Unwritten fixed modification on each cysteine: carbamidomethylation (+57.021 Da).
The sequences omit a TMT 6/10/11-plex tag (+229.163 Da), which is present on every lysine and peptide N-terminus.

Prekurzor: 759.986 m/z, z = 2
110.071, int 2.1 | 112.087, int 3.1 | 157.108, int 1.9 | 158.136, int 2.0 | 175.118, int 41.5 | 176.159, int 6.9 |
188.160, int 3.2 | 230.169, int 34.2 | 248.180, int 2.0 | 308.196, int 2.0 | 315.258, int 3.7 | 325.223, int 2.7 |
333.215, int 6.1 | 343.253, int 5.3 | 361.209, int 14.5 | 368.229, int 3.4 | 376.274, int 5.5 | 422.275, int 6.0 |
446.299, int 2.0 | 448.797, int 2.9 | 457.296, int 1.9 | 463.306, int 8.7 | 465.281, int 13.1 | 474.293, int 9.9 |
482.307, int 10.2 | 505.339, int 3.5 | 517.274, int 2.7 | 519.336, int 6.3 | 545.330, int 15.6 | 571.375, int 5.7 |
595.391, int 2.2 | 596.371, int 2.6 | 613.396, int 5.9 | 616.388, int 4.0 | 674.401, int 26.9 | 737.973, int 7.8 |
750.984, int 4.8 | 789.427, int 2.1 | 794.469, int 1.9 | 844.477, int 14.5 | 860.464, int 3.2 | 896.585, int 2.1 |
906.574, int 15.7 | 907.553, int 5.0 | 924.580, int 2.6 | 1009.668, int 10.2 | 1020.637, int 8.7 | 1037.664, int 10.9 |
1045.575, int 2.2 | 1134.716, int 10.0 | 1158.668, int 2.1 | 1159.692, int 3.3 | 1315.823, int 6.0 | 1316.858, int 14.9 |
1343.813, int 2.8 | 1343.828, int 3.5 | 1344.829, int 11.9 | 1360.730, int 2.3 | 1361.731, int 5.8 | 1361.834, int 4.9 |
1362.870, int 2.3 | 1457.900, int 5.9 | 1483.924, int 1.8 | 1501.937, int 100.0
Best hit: INRPTLLPPLR
ID confidence: 99%
Molecular formula: C67[13C]4H124N19[15N]O16; Cleavages seen: 8 of 10; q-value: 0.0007; Protein: ZU5 domain-containing protein (NEMVEDRAFT_v1g92223, A7RSW5); Position in protein: 59-69; Stretches of unproven order: P4-L6
Peak labels:
175.12 → y1 +R
482.31 → y4 +PPL
595.39 → y5 +L
906.57 → y8 +PTL
343.25 → b1 +I
457.30 → b2 +N
613.40 → b3 +R
924.58 → b6 +PTL
1037.66 → b7 +L
519.34 → b7^2
1134.72 → b8 +P
616.39 → b9^2 +P
157.11 → y1-H2O
368.23 → y3-NH3
465.28 → y4-NH3
1159.69 → y10-NH3
596.37 → b3-NH3
794.47 → b5-NH3
907.55 → b6-NH3
1020.64 → b7-NH3
315.26 → a1
896.59 → a6
1009.67 → a7
750.98 → prec-H2O^2
308.20 → internal LPP
112.09 → imm. R-NH3
230.17 → tag ion

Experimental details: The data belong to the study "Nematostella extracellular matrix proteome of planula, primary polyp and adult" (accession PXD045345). The sample was sourced from Nematostella vectensis. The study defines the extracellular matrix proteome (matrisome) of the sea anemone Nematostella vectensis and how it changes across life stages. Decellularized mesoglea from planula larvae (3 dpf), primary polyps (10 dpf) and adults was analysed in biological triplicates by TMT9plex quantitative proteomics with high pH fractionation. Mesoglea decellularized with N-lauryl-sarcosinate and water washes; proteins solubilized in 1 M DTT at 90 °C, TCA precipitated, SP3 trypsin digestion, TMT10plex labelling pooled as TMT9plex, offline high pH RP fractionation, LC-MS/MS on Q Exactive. Sample details: material: decellularized mesoglea (extracellular matrix). Peptides were generated by digestion with trypsin. What were the spectra measured on? Q Exactive.